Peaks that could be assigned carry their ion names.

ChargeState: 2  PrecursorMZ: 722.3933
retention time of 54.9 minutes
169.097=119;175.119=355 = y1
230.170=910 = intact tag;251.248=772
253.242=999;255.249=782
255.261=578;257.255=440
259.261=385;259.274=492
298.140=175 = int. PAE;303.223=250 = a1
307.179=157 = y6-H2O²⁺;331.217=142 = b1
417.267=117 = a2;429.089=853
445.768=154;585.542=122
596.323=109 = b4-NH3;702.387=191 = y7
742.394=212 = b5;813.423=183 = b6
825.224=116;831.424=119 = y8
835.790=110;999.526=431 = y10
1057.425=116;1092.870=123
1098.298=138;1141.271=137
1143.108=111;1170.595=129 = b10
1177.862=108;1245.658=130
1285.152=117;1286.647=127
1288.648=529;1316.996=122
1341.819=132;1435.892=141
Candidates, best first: {"[+229.1629]-TNPAEAQAGTVR": 0.99}
Monoisotopic mass: 1442.7680 Da; Precursor neutral mass: 1442.772 Da; Cleavage: one end was not made by the enzyme; Order not fixed by the main ion series: P3-A4, Q7-T10

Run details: The sample was taken from Cyprinodon variegatus. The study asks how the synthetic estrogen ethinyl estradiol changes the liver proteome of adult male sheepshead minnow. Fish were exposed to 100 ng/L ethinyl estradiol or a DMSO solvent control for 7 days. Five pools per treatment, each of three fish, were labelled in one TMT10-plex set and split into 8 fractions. Sample conditions: run type: fraction series; material: liver; sex: male; TMT mix: 5 ethinyl estradiol 100 ng/L pools and 5 solvent control (DMSO) pools; time: 7 days exposure. Digestion protease: trypsin. Source instrument: LTQ Orbitrap Elite.